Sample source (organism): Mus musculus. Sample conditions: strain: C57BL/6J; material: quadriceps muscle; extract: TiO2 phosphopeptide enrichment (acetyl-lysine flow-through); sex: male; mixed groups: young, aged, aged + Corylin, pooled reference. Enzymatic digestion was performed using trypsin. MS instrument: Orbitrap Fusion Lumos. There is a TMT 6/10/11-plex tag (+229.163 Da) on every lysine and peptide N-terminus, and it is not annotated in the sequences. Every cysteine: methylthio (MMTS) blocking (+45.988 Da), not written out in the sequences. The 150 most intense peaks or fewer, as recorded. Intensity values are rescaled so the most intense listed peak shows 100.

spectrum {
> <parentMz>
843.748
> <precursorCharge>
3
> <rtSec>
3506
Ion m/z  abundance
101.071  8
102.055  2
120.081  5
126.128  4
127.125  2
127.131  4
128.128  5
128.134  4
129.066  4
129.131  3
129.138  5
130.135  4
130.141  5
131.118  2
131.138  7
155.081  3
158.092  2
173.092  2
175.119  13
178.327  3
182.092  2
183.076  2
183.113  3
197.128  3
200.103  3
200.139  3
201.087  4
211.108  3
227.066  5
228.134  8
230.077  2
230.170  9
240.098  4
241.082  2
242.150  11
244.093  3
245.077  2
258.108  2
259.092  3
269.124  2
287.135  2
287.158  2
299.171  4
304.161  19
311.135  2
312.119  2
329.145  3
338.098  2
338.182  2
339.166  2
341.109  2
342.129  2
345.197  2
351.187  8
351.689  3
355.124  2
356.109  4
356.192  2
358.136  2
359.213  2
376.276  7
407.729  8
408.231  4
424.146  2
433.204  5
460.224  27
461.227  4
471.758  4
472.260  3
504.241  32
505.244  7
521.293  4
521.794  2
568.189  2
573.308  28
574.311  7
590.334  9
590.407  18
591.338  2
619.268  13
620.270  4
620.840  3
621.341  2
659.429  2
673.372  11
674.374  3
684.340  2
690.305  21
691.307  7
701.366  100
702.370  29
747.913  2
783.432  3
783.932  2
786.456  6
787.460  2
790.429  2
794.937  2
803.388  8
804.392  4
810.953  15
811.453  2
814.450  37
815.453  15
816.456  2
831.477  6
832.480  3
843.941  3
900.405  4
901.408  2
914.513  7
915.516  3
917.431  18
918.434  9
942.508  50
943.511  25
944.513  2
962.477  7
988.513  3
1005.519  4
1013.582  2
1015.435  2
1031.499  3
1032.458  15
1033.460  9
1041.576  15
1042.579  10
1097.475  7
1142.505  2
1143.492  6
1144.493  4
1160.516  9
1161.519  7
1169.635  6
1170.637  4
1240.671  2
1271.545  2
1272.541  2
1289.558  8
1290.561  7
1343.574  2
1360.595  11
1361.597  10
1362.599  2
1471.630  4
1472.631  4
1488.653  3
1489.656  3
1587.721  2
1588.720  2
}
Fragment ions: y1 +R = 175.119 | y2 +E = 304.161 | y3 +E = 433.204 | y4 +A = 504.241 | y5 +D = 619.268 | y6 +A = 690.305 | y7 +L = 803.388 | y8 +N = 917.431 | y9 +D = 1032.458 | y10 +Q = 1160.516 | y11 +E = 1289.558 | y12 +A = 1360.595 | y13 +Q = 1488.653 | y14 +V = 1587.721 | b1 +N(+0.98) = 345.197 | b2 +D = 460.224 | b3 +L = 573.308 | b4 +Q = 701.366 | b5 +L = 814.450 | b6 +Q = 942.508 | b7 +V = 1041.576 | b8 +Q = 1169.635 | b9 +A = 1240.671 | y1-NH3 = 158.092 | y2-NH3 = 287.135 | y8-NH3 = 900.405 | y9-NH3 = 1015.435 | y10-H2O = 1142.505 | y10-NH3 = 1143.492 | y11-H2O = 1271.545 | y11-NH3 = 1272.541 | y12-NH3 = 1343.574 | y13-NH3 = 1471.630 | b4-NH3 = 684.340 | a4 = 673.372 | a5 = 786.456 | a6 = 914.513 | a7 = 1013.582 | AE-CO internal = 173.092 | AE-H2O internal = 183.076 | QA internal = 200.103 | QV-CO internal = 200.139 | AE internal = 201.087 | QV internal = 228.134 | DN internal = 230.077 | EQ-H2O internal = 240.098 | EE-H2O internal = 241.082 | LQ internal = 242.150 | QD internal = 244.093 | EQ internal = 258.108 | EE internal = 259.092 | VQA internal = 299.171 | QAE-H2O internal = 311.135 | QAE internal = 329.145 | QVQ internal = 356.192 | QDN internal = 358.136 | imm. Q = 101.071 | imm. E = 102.055 | cleaved tag = 230.170 | tag reporter = 126.128 | tag reporter = 127.125 | tag reporter = 127.131 | tag reporter = 128.128 | tag reporter = 128.134 | tag reporter = 129.131 | tag reporter = 129.138 | tag reporter = 130.135 | tag reporter = 130.141 | tag reporter = 131.138 | b2 M+1 = 461.227 | y4 M+1 = 505.244 | b3 M+1 = 574.311 | y5 M+1 = 620.270 | a4 M+1 = 674.374 | y6 M+1 = 691.307 | b4 M+1 = 702.370 | a5 M+1 = 787.460 | y7 M+1 = 804.392 | b5 M+1 = 815.453 | b5 M+2 = 816.456 | y8-NH3 M+1 = 901.408 | a6 M+1 = 915.516 | y8 M+1 = 918.434 | b6 M+1 = 943.511 | b6 M+2 = 944.513 | y9 M+1 = 1033.460 | b7 M+1 = 1042.579 | y10-NH3 M+1 = 1144.493 | y10 M+1 = 1161.519 | b8 M+1 = 1170.637 | y11 M+1 = 1290.561 | y12 M+1 = 1361.597 | y12 M+2 = 1362.599 | y13-NH3 M+1 = 1472.631 | y13 M+1 = 1489.656 | y14 M+1 = 1588.720
Leading candidate: N(+0.98)DLQLQVQAEQDNLADAEER
Confidence: firm, 99%
Mods: deamidation on N1
Elemental formula: C101[13C]4H170N29[15N]O42
Explained intensity: 80%
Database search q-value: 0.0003
From protein: Myosin-7 (Myh7, Q91Z83)
Residues: 885-904
Residues the ladder does not order: none